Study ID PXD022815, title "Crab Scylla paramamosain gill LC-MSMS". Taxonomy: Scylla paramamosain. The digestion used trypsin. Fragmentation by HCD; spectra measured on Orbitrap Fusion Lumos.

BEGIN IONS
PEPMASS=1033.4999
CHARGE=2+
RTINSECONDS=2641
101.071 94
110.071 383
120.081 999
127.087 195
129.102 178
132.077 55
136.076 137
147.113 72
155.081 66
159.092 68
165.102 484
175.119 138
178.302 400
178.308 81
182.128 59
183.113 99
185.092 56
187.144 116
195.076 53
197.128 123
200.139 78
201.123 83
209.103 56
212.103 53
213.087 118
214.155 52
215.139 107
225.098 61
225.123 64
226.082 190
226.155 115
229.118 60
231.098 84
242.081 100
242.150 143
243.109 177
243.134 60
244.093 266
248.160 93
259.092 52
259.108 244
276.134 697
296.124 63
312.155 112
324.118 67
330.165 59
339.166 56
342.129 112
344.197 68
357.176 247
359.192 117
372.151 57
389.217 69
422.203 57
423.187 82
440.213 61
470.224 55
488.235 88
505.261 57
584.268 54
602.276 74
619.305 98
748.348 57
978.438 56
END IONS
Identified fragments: {"y1": 147.113, "y2": 248.160, "y4": 505.261, "y5": 619.305, "y6": 748.348, "y8": 978.438, "b2": 276.134, "b3": 389.217, "y1-H2O": 129.102, "y3-H2O": 359.192, "y4-NH3": 488.235, "y5-NH3": 602.276, "b2-NH3": 259.108, "internal DIT-H2O": 312.155, "internal DIT": 330.165, "internal IQD": 357.176, "internal ENQ": 372.151, "imm. Q": 101.071, "imm. F": 120.081}
Best hit: FQIQDITIEETENQETK
Confidence in the match: very strong
Not ruled out: -
Chemical formula: C88H140N22O35 | Theoretical neutral mass: 2064.9851 Da | Precursor mass error: +0.0 ppm | Explained intensity: 40% | Bond coverage: 8 of 16 | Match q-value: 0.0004 | Measured neutral mass: 2064.985 Da